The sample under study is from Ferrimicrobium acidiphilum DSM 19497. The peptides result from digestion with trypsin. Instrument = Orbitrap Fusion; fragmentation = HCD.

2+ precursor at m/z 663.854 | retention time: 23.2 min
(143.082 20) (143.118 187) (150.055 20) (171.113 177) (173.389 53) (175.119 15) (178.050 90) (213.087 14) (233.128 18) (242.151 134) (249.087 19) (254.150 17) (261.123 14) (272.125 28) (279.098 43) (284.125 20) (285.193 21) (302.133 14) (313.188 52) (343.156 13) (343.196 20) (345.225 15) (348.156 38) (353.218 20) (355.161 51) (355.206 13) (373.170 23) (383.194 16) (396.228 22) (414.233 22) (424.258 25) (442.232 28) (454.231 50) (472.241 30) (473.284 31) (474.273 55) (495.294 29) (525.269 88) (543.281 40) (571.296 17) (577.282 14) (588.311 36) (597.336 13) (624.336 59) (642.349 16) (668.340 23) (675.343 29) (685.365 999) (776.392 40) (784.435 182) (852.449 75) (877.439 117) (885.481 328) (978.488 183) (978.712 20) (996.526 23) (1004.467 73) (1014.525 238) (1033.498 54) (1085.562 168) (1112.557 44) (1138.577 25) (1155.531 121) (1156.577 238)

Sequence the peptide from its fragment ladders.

For precursor m/z 663.854 and charge 2+: neutral mass 1325.693 Da.

The y series is read from the C-terminus and starts from water plus a proton (19.018):
y1 175.119: +156.101 = R
y ion 474.273: +299.154 = a gap (could be L/I + W, in either order)
y ion 588.311: +114.038 = N
y ion 685.365: +97.054 = P
y ion 784.435: +99.070 = V
y ion 885.481: +101.046 = T
y ion 1014.525: +129.044 = tentatively E
y ion 1085.562: +71.037 = A
Final y -> MH+: 241.14 = a gap (could be L/I + Q, in either order)

b series from the N-terminal end, starting value H+ (1.007):
b2 171.113: +170.106 = a gap (could be A + V, or G + L/I, in either order)
b3 242.151: +71.038 = A
b4 313.188: +71.037 = A
b5 442.232: +129.044 = tentatively E
b6 543.281: +101.049 = T
b7 642.349: +99.068 = V

What the steps support is {170.106}AA{129.044}TVPN{299.154}R; they leave the rest open.

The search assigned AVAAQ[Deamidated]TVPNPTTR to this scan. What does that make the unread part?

170.106: AV, 170.106 by calculation
129.044: Q[Deamidated], 129.043 by calculation
299.154: PTT, 299.148 by calculation
Peptide mass: 1325.694 Da (calculated).

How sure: almost certain
Marked peaks:
175.119 y1
474.273 y4
588.311 y5
685.365 y6
784.435 y7
885.481 y8
1014.525 y9
1085.562 y10
171.113 b2
242.151 b3
313.188 b4
442.232 b5
543.281 b6
642.349 b7
668.340 y6-NH3
525.269 b6-H2O
624.336 b7-H2O
143.118 a2
285.193 a4
414.233 a5
143.082 AA internal
272.125 AAQ[Deamidated] internal
284.125 AQ[Deamidated]T-H2O internal
302.133 AQ[Deamidated]T internal
373.170 AAQ[Deamidated]T internal